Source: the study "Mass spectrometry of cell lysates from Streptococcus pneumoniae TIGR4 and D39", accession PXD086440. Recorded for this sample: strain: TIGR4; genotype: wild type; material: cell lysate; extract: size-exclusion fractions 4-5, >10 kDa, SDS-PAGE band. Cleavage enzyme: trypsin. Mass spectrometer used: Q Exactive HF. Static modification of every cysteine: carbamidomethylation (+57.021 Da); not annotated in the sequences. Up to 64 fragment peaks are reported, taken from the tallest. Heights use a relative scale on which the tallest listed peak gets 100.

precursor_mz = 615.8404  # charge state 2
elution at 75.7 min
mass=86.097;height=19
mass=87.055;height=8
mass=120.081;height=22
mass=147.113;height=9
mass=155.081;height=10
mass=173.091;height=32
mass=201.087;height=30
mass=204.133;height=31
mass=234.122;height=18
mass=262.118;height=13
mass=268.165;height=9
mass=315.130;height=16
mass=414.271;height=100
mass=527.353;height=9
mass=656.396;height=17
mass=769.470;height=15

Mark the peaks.
y1+ +K at 147.113, y2+ +G at 204.133, y4+ +PL at 414.271, y5+ +I at 527.353, y6+ +E at 656.396, y7+ +L at 769.470, b2+ +AE at 201.087, b3+ +N at 315.130, a2+ at 173.091, internal-NF-CO at 234.122, internal-NF at 262.118, internal-PLG at 268.165, Imm-L/I at 86.097, Imm-N at 87.055, Imm-F at 120.081

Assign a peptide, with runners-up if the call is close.
AENFLEIPLGK
How sure: almost certain, 99%

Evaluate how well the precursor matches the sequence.
The expected m/z is 615.8401, making the error +0.5 ppm.

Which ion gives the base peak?
The peak at m/z 414.271 is the ion y4+, which here means the last 4 residues (PLGK), charge 1+.